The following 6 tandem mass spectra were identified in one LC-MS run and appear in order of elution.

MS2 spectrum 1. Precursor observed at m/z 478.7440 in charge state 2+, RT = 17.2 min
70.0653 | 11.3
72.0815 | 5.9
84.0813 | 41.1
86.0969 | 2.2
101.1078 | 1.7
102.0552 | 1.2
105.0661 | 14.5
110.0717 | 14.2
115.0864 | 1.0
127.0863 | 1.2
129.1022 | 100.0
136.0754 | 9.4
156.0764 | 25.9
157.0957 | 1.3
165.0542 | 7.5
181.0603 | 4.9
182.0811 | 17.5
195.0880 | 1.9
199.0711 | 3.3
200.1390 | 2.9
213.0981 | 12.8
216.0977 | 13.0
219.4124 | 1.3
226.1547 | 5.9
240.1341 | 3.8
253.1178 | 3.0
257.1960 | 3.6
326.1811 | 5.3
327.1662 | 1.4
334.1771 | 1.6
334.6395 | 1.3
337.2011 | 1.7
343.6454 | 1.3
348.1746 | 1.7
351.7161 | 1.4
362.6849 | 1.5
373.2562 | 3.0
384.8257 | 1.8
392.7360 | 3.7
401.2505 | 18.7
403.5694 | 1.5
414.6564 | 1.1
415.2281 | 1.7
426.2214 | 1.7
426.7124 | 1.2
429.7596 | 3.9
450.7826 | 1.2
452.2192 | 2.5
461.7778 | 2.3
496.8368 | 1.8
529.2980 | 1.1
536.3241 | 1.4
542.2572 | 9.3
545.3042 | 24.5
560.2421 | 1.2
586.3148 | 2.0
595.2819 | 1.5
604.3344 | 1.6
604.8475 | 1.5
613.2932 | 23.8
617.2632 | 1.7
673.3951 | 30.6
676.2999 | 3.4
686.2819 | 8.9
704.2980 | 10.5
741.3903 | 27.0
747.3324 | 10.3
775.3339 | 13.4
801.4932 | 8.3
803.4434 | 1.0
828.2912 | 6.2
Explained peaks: 156.0764 [y1 +H] | 213.0981 [y2 +G] | 326.1811 [y3 +L] | 542.2572 [y5 +SE] | 613.2932 [y6 +A] | 741.3903 [y7 +K] | 216.0977 [b2 +SQ] | 415.2281 [b4 +KA] | 195.0880 [y2-H2O] | 595.2819 [y6-H2O] | 362.6849 [y7-NH3++] | 426.2214 [y8-H2O++] | 426.7124 [y8-NH3++] | 199.0711 [b2-NH3] | 327.1662 [b3-NH3] | 84.0813 [immonium K-NH3] | 86.0969 [immonium L/I] | 101.1078 [immonium K] | 102.0552 [immonium E] | 110.0717 [immonium H]
Proposed peptide: SQKASELGH 99%
Molecular formula: C39H65N13O15; Intensity explained: 34%; From protein: ADP-ribosylation factor GTPase-activating protein 1 (ARFGAP1, Q8N6T3); Residues whose order the peaks leave open: S1-Q2, S5-E6
Probably mixed in: GVKKGDRVV/2 at m/z 479.30, with 157.0957 [b2] | 373.2562 [y3] | 545.3042 [y5] | 673.3951 [y6] | 801.4932 [y7]

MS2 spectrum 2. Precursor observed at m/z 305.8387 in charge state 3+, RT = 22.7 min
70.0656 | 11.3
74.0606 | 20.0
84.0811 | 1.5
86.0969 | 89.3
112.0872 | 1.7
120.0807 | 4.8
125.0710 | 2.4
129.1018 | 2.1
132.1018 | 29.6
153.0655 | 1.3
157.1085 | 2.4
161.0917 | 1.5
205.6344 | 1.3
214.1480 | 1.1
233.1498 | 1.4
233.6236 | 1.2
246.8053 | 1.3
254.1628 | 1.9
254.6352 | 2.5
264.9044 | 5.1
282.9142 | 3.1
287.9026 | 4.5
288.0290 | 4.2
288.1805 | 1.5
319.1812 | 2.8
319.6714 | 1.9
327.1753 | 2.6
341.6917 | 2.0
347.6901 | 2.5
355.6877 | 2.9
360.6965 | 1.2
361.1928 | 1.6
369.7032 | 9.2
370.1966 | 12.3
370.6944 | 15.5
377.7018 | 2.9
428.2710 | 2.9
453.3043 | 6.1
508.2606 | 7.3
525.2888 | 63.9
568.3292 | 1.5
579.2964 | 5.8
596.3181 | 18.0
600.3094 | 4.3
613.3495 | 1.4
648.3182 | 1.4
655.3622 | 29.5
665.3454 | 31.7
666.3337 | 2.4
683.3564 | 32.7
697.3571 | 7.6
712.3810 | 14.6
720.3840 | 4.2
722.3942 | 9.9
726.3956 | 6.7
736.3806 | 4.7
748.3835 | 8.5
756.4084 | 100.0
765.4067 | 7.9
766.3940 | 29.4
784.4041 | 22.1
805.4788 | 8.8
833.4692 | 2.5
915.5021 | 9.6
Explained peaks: 132.1018 [y1 +L] | 233.1498 [y2 +T] | 254.1628 [b2 +RP] | 205.6344 [b3++ +R] | 525.2888 [b4 +D] | 683.3564 [b6 +AS] | 784.4041 [b7 +T] | 508.2606 [b4-NH3] | 254.6352 [b4-NH3++] | 579.2964 [b5-NH3] | 665.3454 [b6-H2O] | 666.3337 [b6-NH3] | 766.3940 [b7-H2O] | 655.3622 [a6] | 756.4084 [a7] | 915.5021 [p] | 70.0656 [immonium P] | 74.0606 [immonium T] | 86.0969 [immonium L/I] | 112.0872 [immonium R-NH3]
Proposed peptide: RPRDASTL 99%
Molecular formula: C37H66N14O13; Intensity explained: 70%; From protein: Dual E2 ubiquitin-conjugating enzyme/E3 ubiquitin-protein ligase BIRC6 (BIRC6, Q9NR09); Residues whose order the peaks leave open: R1-P2, A5-S6

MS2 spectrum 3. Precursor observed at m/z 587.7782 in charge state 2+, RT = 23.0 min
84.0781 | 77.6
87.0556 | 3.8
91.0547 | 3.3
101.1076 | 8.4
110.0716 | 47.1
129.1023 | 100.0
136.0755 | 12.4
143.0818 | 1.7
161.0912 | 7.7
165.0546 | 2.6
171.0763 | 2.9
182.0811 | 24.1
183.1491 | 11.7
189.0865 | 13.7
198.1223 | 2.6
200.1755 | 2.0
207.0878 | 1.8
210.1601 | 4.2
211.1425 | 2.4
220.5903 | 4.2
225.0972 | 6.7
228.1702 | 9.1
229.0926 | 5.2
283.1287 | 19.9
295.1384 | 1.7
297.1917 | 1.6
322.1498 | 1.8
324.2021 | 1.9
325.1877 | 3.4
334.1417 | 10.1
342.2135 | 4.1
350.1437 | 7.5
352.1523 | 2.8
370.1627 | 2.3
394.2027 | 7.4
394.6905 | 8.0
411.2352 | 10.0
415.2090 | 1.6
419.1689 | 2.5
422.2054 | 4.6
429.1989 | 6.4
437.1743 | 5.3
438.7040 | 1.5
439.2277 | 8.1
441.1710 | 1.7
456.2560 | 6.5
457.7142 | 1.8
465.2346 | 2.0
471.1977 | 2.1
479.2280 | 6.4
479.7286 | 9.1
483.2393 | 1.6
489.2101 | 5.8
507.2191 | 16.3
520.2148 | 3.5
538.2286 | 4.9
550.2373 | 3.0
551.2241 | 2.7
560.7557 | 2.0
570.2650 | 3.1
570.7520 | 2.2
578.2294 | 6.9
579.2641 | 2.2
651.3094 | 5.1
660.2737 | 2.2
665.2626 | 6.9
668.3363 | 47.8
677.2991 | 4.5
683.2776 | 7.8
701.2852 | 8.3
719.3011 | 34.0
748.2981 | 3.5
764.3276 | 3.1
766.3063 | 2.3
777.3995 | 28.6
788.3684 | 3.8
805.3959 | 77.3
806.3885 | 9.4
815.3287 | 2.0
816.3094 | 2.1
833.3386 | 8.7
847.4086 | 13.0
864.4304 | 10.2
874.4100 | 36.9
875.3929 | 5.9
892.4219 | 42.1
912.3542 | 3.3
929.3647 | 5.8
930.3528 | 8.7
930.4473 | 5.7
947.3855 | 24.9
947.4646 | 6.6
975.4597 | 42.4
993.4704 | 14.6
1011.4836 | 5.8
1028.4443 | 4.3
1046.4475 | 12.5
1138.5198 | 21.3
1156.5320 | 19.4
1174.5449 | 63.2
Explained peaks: 182.0811 [y1 +Y] | 283.1287 [y2 +T] | 370.1627 [y3 +S] | 507.2191 [y4 +H] | 719.3011 [y6 +PD] | 833.3386 [y7 +N] | 947.3855 [y8 +N] | 1046.4475 [y9 +V] | 228.1702 [b2 +KV] | 342.2135 [b3 +N] | 456.2560 [b4 +N] | 668.3363 [b6 +PD] | 805.3959 [b7 +H] | 892.4219 [b8 +S] | 993.4704 [b9 +T] | 352.1523 [y3-H2O] | 489.2101 [y4-H2O] | 701.2852 [y6-H2O] | 815.3287 [y7-H2O] | 816.3094 [y7-NH3] | 930.3528 [y8-NH3] | 1028.4443 [y9-H2O] | 210.1601 [b2-H2O] | 211.1425 [b2-NH3] | 324.2021 [b3-H2O] | 325.1877 [b3-NH3] | 439.2277 [b4-NH3] | 651.3094 [b6-NH3] | 788.3684 [b7-NH3] | 394.6905 [b7-NH3++] | 874.4100 [b8-H2O] | 875.3929 [b8-NH3] | 975.4597 [b9-H2O] | 101.1076 [a1] | 200.1755 [a2] | 777.3995 [a7] | 864.4304 [a8] | 579.2641 [p-NH3++] | 1174.5449 [p] | 161.0912 [ST-CO internal] | 171.0763 [ST-H2O internal] | 189.0865 [ST internal] | 207.0878 [HS-H2O internal] | 225.0972 [HS internal] | 229.0926 [NN internal] | 350.1437 [PDH internal] | 437.1743 [PDHS internal] | 441.1710 [NNPD internal] | 538.2286 [PDHST internal] | 87.0556 [immonium N] | 110.0716 [immonium H] | 136.0755 [immonium Y]
Proposed peptide: KVNNPDHSTY 99%
Molecular formula: C50H75N15O18; Intensity explained: 64%; From protein: Mitogen-activated protein kinase kinase kinase kinase 3 (MAP4K3, Q8IVH8); Residues whose order the peaks leave open: P5-D6

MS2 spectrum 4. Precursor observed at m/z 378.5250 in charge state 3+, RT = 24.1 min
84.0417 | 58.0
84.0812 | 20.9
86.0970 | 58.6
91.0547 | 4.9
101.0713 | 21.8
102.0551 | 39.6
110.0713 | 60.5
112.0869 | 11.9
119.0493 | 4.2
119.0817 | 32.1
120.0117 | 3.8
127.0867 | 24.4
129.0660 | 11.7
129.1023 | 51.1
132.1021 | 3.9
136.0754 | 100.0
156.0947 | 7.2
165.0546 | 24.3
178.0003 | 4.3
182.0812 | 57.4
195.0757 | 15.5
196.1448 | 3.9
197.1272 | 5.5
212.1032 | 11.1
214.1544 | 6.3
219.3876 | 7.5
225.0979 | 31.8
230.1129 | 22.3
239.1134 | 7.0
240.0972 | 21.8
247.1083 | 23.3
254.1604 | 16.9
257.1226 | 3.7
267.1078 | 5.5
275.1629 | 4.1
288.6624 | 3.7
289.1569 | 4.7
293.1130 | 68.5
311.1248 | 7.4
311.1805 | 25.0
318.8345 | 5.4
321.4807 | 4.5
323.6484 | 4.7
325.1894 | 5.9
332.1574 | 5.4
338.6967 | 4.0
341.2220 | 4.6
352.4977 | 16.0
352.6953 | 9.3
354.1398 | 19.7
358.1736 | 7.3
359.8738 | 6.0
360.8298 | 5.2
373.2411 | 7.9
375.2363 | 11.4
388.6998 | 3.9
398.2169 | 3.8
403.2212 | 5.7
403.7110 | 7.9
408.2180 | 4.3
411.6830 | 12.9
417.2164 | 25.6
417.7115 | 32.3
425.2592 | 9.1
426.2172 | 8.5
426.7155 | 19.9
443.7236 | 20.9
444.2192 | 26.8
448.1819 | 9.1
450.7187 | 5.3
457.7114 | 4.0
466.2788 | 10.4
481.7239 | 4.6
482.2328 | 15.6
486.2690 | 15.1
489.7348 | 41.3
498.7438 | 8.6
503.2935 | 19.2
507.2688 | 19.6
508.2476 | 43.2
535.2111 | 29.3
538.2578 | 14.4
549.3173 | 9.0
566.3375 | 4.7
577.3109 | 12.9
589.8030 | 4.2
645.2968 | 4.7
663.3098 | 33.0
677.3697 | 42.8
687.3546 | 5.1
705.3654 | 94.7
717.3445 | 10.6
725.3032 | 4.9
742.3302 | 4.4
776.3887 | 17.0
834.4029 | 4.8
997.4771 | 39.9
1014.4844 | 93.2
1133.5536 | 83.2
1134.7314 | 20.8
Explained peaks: 182.0812 [y1 +Y] | 311.1248 [y2 +E] | 448.1819 [y3 +H] | 535.2111 [y4 +S] | 663.3098 [y5 +K] | 332.1574 [y5++] | 776.3887 [y6 +I] | 388.6998 [y6++] | 230.1129 [b2 +TQ] | 358.1736 [b3 +Q] | 293.1130 [y2-H2O] | 645.2968 [y5-H2O] | 323.6484 [y5-NH3++] | 443.7236 [y7-H2O++] | 444.2192 [y7-NH3++] | 508.2476 [y8-NH3++] | 212.1032 [b2-H2O] | 403.2212 [b7-H2O++] | 403.7110 [b7-NH3++] | 1133.5536 [p] | 354.1398 [SHE internal] | 466.2788 [IKSH internal] | 482.2328 [KSHE internal] | 84.0812 [immonium K-NH3] | 86.0970 [immonium L/I] | 101.0713 [immonium Q] | 102.0551 [immonium E] | 110.0713 [immonium H] | 136.0754 [immonium Y]
Proposed peptide: TQQIKSHEY 99%
Molecular formula: C49H76N14O17; Intensity explained: 42%; From protein: Centromere protein F (CENPF, P49454); Residues whose order the peaks leave open: T1-Q2

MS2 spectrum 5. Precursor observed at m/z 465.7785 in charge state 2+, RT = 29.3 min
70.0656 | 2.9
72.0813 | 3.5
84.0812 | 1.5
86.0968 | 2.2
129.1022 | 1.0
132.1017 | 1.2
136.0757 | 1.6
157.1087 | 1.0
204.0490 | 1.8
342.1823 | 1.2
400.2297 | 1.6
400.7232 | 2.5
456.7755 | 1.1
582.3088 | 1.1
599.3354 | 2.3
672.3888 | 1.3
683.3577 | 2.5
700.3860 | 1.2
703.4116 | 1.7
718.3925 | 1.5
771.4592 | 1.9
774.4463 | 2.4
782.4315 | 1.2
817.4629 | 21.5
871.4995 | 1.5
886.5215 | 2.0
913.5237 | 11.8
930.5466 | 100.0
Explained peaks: 132.1017 [y1 +L] | 703.4116 [y7] | 774.4463 [y8 +A] | 599.3354 [b6] | 700.3860 [b7 +T] | 400.2297 [b8++ +V] | 582.3088 [b6-NH3] | 683.3577 [b7-NH3] | 342.1823 [b7-NH3++] | 782.4315 [b8-NH3] | 672.3888 [a7] | 456.7755 [p-H2O++] | 930.5466 [p] | 72.0813 [immonium V] | 86.0968 [immonium L/I]
Proposed peptide: RASAGRTVL 90%
Molecular formula: C38H71N15O12; Intensity explained: 70%; From protein: Mitochondrial potassium channel ATP-binding subunit (ABCB8, Q9NUT2); Residues whose order the peaks leave open: S3-R6

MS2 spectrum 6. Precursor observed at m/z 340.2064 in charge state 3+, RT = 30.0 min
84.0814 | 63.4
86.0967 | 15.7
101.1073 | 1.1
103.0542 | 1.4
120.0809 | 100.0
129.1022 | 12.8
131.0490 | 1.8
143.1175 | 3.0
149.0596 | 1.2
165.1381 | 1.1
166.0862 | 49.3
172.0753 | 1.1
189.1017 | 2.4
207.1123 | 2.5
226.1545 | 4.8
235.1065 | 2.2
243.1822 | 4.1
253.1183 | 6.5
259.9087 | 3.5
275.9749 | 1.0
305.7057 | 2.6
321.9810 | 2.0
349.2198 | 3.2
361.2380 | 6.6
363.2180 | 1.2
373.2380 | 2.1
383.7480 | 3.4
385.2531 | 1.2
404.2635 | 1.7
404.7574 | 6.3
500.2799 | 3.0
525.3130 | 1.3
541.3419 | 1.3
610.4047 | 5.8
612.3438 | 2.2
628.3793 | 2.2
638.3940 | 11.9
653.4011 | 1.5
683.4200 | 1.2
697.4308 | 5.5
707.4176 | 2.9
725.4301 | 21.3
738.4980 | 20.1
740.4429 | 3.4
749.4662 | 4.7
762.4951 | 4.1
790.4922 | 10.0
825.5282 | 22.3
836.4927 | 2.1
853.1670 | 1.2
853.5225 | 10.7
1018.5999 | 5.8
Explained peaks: 166.0862 [y1 +F] | 253.1183 [y2 +S] | 226.1545 [b2 +KP] | 653.4011 [b7] | 383.7480 [b8++ +I] | 853.5225 [b9 +S] | 235.1065 [y2-H2O] | 749.4662 [b8-NH3] | 836.4927 [b9-NH3] | 101.1073 [a1] | 825.5282 [a9] | 1018.5999 [p] | 525.3130 [PKKGGG internal] | 84.0814 [immonium K-NH3] | 86.0967 [immonium L/I] | 120.0809 [immonium F]
Proposed peptide: KPKKGGGISF 90%
Molecular formula: C47H79N13O12; Intensity explained: 65%; From protein: Developmentally-regulated GTP-binding protein 2 (DRG2, P55039); Residues whose order the peaks leave open: K1-P2, K3-G7

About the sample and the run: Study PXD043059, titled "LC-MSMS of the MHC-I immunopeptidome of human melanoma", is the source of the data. The sample is from Homo sapiens. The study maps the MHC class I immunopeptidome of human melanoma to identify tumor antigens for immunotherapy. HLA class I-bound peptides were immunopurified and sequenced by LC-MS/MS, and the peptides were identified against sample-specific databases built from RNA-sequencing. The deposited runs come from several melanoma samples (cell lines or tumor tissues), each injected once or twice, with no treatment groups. Recorded for this sample: extract: MHC class I immunoprecipitated peptides. No digest: the peptides were measured without adding a protease. Data acquired on orbitrap.